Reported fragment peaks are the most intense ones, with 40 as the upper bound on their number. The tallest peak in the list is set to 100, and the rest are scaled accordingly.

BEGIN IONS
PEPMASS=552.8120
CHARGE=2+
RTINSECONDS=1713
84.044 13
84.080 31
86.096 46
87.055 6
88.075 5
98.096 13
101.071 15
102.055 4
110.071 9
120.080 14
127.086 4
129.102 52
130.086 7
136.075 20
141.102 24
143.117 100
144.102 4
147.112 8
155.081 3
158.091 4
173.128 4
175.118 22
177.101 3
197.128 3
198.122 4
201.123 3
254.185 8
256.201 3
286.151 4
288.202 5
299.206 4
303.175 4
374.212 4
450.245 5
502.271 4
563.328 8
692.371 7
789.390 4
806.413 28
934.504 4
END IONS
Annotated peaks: 175.118 is y1 | 303.175 is y2 | 450.245 is y3 | 563.328 is y4 | 692.371 is y5 | 806.413 is y6 | 934.504 is y7 | 299.206 is b2 | 158.091 is y1-17 | 286.151 is y2-17 | 789.390 is y6-17 | 143.117 is a1 | 84.044 is immonium E-18 | 84.080 is immonium K-17 | 86.096 is immonium L/I | 87.055 is immonium N | 101.071 is immonium Q | 102.055 is immonium E | 120.080 is immonium F
Ranking:
1. [Carbamidomethyl]-LKNELFQR, good, 90%
Modifications: carbamidomethylation on the N-terminus | Error: +0.6 ppm | Bond coverage: 7 of 7 | Neutral mass: 1103.609 Da

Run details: Protease used: trypsin. The fragments were produced by HCD.